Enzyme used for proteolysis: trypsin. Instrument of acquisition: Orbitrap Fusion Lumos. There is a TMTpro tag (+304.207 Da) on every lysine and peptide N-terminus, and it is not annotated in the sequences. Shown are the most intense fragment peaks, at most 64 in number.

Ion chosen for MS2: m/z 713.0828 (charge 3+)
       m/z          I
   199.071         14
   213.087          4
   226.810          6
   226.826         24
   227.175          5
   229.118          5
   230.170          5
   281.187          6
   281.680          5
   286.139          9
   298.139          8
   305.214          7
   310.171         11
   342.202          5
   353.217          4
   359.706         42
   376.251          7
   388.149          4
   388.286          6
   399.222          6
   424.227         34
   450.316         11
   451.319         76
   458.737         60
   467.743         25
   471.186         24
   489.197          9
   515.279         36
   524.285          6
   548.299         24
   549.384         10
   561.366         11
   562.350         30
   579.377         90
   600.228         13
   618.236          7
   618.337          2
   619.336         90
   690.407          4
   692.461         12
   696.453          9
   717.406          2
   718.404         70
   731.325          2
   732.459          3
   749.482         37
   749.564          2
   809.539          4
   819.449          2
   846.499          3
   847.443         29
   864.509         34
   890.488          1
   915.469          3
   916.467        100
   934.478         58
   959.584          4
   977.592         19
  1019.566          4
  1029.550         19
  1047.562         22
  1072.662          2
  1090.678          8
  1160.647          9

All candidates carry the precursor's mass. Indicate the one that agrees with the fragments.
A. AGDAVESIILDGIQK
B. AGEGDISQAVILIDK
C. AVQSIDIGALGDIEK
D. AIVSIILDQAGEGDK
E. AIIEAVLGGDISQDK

Answer: A
The counts of b and y ions that match are 15 for A, 5 for B, 3 for C, 2 for D and 2 for E.

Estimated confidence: confident, 99%
Annotation: internal-II 227.175, internal-VE 229.118, y2-NH3++ 281.680, internal-DAV 286.139, intact tag 305.214, internal-ILD 342.202, b1 376.251, internal-ILDG 399.222, y1 451.319, b3 548.299, y2-H2O 561.366, y2-NH3 562.350, y2 579.377, b4 619.336, a5 690.407, y3 692.461, b5 718.404, y4-NH3 732.459, y4 749.482, a6 819.449, y5-H2O 846.499, b6 847.443, y5 864.509, b7-H2O 916.467, b7 934.478, y6-H2O 959.584, y6 977.592, a8 1019.566, b8-H2O 1029.550, b8 1047.562, y7-H2O 1072.662, y7 1090.678, b9 1160.647